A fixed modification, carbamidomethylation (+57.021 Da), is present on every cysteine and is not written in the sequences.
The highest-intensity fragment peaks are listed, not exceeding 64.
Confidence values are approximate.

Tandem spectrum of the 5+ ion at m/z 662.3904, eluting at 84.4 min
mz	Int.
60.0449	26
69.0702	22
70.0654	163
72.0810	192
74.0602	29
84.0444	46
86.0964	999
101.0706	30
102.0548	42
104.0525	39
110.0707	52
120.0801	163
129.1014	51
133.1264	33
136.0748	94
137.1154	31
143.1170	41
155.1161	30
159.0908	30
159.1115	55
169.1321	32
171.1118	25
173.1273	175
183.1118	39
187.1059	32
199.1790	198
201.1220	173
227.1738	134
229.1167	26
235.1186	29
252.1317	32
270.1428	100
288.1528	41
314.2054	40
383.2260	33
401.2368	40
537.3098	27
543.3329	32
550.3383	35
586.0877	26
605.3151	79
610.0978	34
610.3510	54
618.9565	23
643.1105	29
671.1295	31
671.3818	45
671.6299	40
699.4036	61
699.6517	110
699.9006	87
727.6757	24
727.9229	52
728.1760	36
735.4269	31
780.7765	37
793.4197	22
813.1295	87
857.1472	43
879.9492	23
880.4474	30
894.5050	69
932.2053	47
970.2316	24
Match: LSSLIILMPHHVEPLERLEKLLTKEQLK (90%)
Mods: none
Molecular formula: C151H259N39O41S
Share of listed intensity explained: 66%
Cleavages seen: 10 of 27
From protein: Serpin H1 (SERPINH1, P50454)
Protein's organism: Homo sapiens
Order taken from the database: L1-S2, L7-M8, H10-V12, E13-L15, E16-L27
Annotation:
| m/z | ion |
|---|---|
| 60.04 | immonium S |
| 70.07 | immonium P |
| 72.08 | immonium V |
| 74.06 | y(1)++ |
| 84.04 | immonium E-H2O |
| 86.10 | immonium L/I |
| 101.07 | immonium Q |
| 102.05 | immonium E |
| 104.05 | immonium M |
| 110.07 | immonium H |
| 129.10 | y(1)-H2O |
| 173.13 | a(2) |
| 183.11 | b(2)-H2O |
| 199.18 | int LI-CO |
| 201.12 | b(2) |
| 227.17 | int LI |
| 229.12 | int VE |
| 235.12 | int PH |
| 270.14 | b(3)-H2O |
| 288.15 | b(3) |
| 314.21 | int SLI |
| 383.23 | b(4)-H2O |
| 401.24 | b(4) |
| 543.33 | y(13)+++ |
| 671.38 | b(12)++ |
| 780.78 | y(19)+++ |
| 813.13 | y(20)+++ |
| 894.51 | y(22)+++ |
| 932.21 | y(23)+++ |

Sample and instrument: The origin of the sample is Homo sapiens. Conditions of this sample: strain: U2OS; material: cells; method: SILAC labelling, Q Exactive. Digested with trypsin. Fragmentation | HCD.